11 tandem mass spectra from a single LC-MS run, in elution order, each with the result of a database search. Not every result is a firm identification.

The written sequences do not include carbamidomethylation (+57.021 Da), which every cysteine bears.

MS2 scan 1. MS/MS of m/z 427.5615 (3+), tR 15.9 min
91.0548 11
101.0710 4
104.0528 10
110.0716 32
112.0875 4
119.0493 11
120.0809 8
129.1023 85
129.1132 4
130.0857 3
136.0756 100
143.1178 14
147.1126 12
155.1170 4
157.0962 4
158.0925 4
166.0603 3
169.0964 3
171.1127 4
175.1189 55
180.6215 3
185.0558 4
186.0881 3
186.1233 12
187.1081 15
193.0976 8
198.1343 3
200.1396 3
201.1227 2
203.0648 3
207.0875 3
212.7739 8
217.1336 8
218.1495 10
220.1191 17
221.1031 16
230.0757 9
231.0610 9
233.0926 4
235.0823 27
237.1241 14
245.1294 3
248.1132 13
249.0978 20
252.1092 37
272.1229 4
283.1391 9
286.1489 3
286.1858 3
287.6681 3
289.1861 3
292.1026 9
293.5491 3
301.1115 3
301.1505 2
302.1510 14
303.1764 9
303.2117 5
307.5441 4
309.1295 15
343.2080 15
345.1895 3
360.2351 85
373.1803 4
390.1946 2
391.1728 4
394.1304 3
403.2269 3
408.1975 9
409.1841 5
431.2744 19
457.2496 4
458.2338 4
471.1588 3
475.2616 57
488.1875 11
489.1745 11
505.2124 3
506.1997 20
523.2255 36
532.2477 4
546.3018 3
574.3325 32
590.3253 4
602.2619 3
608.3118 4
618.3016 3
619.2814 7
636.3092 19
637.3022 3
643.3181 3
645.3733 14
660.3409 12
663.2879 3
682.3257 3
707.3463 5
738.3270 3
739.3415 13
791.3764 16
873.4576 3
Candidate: NHGVDLAVDGKR, firm
Chemical formula: C53H89N19O18
Explained intensity: 55%
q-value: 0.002
Neutral mass: 1279.663 Da
What each peak is:
mz,ion
175.1189,y1
303.2117,y2
360.2351,y3
180.6215,y3 2+
475.2616,y4
574.3325,y5
287.6681,y5 2+
645.3733,y6
252.1092,b2
309.1295,b3
408.1975,b4
523.2255,b5
636.3092,b6
707.3463,b7
158.0925,y1-NH3
286.1858,y2-NH3
343.2080,y3-NH3
457.2496,y4-H2O
458.2338,y4-NH3
235.0823,b2-NH3
292.1026,b3-NH3
391.1728,b4-NH3
505.2124,b5-H2O
506.1997,b5-NH3
618.3016,b6-H2O
619.2814,b6-NH3
608.3118,a6
129.1023,int. GV-CO
143.1178,int. AV-CO
157.0962,int. GV
171.1127,int. AV
186.1233,int. GK
272.1229,int. GVD
301.1505,int. DGK
409.1841,int. HGVD
110.0716,H immonium
112.0875,R-NH3 immonium
129.1132,R immonium

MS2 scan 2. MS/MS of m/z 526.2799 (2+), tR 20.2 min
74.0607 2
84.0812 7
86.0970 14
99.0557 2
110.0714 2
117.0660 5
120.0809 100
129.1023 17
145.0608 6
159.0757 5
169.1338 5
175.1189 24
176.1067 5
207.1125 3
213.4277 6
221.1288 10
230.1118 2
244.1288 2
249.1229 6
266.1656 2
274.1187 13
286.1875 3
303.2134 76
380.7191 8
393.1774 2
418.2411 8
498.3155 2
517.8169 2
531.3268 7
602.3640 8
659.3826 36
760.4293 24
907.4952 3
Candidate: not identified
Neutral mass: 1050.545 Da

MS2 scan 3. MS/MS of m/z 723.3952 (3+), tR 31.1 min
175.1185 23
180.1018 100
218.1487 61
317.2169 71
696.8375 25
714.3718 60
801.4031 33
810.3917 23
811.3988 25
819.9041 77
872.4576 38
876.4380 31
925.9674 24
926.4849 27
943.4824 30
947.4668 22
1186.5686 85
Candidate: KMAGHLGDERVTTQNLVVAK with an M+1 precursor, good
Chemical formula: C92H159N29O29S
Explained intensity: 41%
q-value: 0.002
Neutral mass: 2167.164 Da (M+1 peak)
What each peak is:
mz,ion
218.1487,y2
317.2169,y3
810.3917,b8
819.9041,b15 2+
876.4380,b16 2+
925.9674,b17 2+
811.3988,b15-NH3 2+

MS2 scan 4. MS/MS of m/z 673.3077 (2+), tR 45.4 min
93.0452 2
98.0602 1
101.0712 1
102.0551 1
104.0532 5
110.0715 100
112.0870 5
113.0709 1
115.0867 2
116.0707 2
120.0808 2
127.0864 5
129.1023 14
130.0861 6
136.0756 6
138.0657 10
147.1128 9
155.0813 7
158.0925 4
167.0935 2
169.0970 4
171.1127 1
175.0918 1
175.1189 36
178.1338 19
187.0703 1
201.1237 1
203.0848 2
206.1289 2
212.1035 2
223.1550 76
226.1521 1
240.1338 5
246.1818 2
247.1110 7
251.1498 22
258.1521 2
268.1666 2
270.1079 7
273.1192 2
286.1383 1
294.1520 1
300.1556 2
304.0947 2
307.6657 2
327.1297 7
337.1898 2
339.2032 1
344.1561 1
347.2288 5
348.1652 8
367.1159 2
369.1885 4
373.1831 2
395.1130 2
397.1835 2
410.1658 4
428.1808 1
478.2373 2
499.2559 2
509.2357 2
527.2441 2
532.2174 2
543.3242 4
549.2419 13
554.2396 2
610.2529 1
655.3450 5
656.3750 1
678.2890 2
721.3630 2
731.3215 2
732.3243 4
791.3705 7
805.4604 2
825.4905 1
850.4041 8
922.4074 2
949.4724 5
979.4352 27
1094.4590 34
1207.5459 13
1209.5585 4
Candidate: HIDGMLEGMADR with an M+1 precursor, firm
Chemical formula: C54H89N17O19S2
Explained intensity: 64%
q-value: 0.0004
Neutral mass: 1344.601 Da (M+1 peak)
What each peak is:
mz,ion
175.1189,y1
549.2419,y5
678.2890,y6
791.3705,y7
922.4074,y8
979.4352,y9
1094.4590,y10
1207.5459,y11
251.1498,b2
554.2396,b5
158.0925,y1-NH3
273.1192,y2-NH3
344.1561,y3-NH3
532.2174,y5-NH3
348.1652,b3-H2O
223.1550,a2
175.0918,int. MA-CO
187.0703,int. EG
203.0848,int. MA
286.1383,int. IDG
300.1556,int. LEG
304.0947,int. DGM
102.0551,E immonium
104.0532,M immonium
110.0715,H immonium
112.0870,R-NH3 immonium

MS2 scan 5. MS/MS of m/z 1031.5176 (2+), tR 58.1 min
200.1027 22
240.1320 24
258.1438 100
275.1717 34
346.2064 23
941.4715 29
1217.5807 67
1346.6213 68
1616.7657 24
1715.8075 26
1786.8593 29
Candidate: GEQLDRIEFDEVNAVAQK with an M+1 precursor, tentative
Neutral mass: 2061.021 Da (M+1 peak)
What each peak is:
mz,ion
275.1717,y2
346.2064,y3
941.4715,b8
1616.7657,b14
1715.8075,b15
1786.8593,b16
258.1438,y2-NH3
200.1027,int. AQ

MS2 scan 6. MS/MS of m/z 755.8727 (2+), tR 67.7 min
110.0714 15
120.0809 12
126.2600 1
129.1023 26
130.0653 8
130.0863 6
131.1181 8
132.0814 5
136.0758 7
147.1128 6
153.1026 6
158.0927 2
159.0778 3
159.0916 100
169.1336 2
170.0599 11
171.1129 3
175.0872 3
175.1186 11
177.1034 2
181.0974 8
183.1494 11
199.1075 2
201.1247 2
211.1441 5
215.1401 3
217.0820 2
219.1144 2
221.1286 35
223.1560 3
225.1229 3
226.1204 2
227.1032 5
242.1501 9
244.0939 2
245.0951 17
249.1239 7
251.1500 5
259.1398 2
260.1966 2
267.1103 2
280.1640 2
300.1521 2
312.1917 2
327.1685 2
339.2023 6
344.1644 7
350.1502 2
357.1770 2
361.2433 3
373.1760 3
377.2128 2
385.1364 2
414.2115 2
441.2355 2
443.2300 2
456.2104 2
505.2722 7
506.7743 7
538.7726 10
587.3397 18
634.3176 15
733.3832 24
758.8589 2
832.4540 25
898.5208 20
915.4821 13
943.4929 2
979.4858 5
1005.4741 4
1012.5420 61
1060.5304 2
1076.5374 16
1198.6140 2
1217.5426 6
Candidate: TFWPM(ox)VVEQTTR, firm
Chemical formula: C68H103N17O20S
Explained intensity: 59%
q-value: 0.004
Neutral mass: 1509.731 Da
What each peak is:
mz,ion
175.1186,y1
377.2128,y3
505.2722,y4
634.3176,y5
733.3832,y6
832.4540,y7
979.4858,y8
1076.5374,y9
538.7726,y9 2+
249.1239,b2
158.0927,y1-NH3
259.1398,y2-NH3
915.4821,y8-CH4SO
1012.5420,y9-CH4SO
506.7743,y9-CH4SO 2+
1198.6140,y10-CH4SO
221.1286,a2
245.0951,int. PM(ox)
344.1644,int. PM(ox)V
357.1770,int. VEQ
443.2300,int. PM(ox)VV
120.0809,F immonium
159.0916,W immonium

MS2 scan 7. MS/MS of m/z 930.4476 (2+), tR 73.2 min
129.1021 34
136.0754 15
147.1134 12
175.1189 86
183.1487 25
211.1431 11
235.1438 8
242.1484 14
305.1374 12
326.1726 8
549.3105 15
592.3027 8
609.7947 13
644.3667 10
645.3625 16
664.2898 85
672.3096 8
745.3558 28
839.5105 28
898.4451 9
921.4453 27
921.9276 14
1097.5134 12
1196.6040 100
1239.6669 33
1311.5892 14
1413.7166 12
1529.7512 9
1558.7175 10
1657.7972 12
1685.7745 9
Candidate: IQEGVDALGGYGEVFQR with a sodium ion in place of a proton (+21.982 Da) (unlocalised), tentative
Neutral mass: 1858.881 Da
What each peak is:
mz,ion
175.1189,y1
549.3105,y4
898.4451,y7
1196.6040,y11
242.1484,b2
664.2898,b6
1311.5892,b13
1685.7745,b16
921.4453,prec-H2O 2+
921.9276,prec-NH3 2+
136.0754,Y immonium

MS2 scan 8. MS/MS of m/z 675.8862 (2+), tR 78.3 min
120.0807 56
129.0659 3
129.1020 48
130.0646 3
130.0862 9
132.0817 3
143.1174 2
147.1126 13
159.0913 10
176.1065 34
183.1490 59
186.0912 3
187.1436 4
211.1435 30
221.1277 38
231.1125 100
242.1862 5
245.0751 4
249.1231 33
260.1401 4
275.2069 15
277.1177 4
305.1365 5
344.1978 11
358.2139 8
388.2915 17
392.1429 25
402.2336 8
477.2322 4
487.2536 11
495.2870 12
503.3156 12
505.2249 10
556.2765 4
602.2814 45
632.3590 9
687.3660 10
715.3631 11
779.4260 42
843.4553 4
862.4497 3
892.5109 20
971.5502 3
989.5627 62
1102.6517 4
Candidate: none found
Neutral mass: 1349.758 Da

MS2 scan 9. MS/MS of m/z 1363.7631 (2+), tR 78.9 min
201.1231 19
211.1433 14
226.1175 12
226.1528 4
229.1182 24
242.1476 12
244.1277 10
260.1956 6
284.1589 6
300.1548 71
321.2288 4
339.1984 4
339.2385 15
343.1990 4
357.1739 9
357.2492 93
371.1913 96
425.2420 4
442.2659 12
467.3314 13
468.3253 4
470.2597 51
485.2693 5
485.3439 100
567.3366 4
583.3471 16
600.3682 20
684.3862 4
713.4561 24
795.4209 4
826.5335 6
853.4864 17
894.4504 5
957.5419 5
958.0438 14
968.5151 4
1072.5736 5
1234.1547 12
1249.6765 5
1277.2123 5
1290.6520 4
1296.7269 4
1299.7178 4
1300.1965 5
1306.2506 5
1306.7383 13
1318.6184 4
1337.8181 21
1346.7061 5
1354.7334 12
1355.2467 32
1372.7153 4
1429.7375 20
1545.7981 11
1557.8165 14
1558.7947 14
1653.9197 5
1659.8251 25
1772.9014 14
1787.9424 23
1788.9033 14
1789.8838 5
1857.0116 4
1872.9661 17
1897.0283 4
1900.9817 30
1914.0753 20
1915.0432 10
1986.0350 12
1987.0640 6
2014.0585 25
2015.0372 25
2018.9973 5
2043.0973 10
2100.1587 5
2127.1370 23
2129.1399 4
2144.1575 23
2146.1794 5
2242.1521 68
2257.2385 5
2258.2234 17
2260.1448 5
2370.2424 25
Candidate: none found
Neutral mass: 2725.512 Da

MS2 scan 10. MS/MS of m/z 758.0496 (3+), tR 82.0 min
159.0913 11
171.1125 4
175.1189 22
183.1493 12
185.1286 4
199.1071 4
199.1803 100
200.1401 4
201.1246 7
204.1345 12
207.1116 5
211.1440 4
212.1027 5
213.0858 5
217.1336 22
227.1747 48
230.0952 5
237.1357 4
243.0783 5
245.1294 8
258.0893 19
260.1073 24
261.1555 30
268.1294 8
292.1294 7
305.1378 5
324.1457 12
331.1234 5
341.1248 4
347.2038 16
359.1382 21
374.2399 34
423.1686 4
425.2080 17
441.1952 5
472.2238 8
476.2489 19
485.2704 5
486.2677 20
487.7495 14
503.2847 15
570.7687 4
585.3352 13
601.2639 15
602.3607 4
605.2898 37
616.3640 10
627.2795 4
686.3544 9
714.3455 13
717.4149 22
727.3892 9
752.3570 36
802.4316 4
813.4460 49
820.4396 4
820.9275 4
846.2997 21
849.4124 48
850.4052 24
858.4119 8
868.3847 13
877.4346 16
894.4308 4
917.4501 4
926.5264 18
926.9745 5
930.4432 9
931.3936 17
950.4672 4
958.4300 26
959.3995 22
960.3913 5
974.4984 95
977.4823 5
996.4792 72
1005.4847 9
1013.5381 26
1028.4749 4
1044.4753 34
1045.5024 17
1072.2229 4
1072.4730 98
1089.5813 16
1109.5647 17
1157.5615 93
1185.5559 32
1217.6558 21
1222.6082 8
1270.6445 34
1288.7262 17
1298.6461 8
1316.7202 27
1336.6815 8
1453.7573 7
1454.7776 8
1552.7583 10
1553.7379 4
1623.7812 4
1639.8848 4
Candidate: LIMQYASENIIPCTLELGGK with a sodium ion in place of a proton (+21.982 Da); the site is not settled, good
Neutral mass: 2271.127 Da
What each peak is:
mz,ion
204.1345,y2
261.1555,y3
374.2399,y4
503.2847,y5
616.3640,y6
717.4149,y7
877.4346,y8
974.4984,y9
487.7495,y9 2+
1552.7583,y14
1623.7812,y15
227.1747,b2
486.2677,b4
958.4300,b8
1072.4730,b9
1185.5559,b10
1298.6461,b11
485.2704,y5-H2O
199.1803,a2
1044.4753,a9
1157.5615,a10
1270.6445,a11
341.1248,int. PCT-H2O
359.1382,int. PCT
423.1686,int. MQY
472.2238,int. IPCT
601.2639,int. PCTLE
714.3455,int. PCTLEL

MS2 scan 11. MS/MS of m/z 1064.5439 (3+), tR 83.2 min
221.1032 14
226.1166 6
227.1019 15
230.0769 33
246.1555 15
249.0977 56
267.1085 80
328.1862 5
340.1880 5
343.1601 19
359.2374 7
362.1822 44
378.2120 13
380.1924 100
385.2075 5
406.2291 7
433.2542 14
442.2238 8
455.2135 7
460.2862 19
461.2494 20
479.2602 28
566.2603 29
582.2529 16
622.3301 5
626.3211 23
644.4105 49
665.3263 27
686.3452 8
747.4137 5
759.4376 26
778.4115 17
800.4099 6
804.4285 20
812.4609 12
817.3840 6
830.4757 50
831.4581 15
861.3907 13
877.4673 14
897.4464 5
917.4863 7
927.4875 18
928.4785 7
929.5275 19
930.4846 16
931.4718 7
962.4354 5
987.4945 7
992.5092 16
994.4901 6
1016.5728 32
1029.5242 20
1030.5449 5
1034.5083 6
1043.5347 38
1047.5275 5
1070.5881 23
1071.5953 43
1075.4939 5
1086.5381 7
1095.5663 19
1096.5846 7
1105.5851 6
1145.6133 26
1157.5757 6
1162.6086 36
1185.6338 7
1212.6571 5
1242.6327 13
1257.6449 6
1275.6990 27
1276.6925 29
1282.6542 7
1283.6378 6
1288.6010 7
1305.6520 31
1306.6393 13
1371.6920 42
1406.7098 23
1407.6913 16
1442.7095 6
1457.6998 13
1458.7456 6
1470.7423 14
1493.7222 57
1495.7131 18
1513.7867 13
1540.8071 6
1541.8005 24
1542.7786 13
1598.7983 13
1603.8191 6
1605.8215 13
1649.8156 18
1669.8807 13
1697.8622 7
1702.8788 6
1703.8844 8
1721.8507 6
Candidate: EHLVFPEIDYDKVDN(deam)VLGLDVIVCTSAK with an M+2 precursor, fair / EHLVFPEIDYDKVDNVLGLDVIVCTSAK with an M+3 precursor, speculative
Neutral mass: 3190.610 Da (M+2 peak)
What each peak is, taking the likeliest candidate:
mz,ion
406.2291,y4
566.2603,y5
665.3263,y6
778.4115,y7
992.5092,y9
1105.5851,y10
1162.6086,y11
1275.6990,y12
1703.8844,y16
1282.6542,y23 2+
267.1085,b2
380.1924,b3
479.2602,b4
626.3211,b5
249.0977,b2-H2O
362.1822,b3-H2O
461.2494,b4-H2O
1034.5083,b18-NH3 2+
328.1862,int. N(deam)VL
340.1880,int. PEI
385.2075,int. N(deam)VLG
455.2135,int. PEID
1276.6925,y12 isotope

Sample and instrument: Organism(s): Hyphomicrobium sp. MC8b. Sample details: strain: MC8b; material: cells; medium: mineral minimal medium; time: exponential phase; genome: PRJEB40967. Cleavage enzyme: trypsin. Recorded on Q Exactive HF.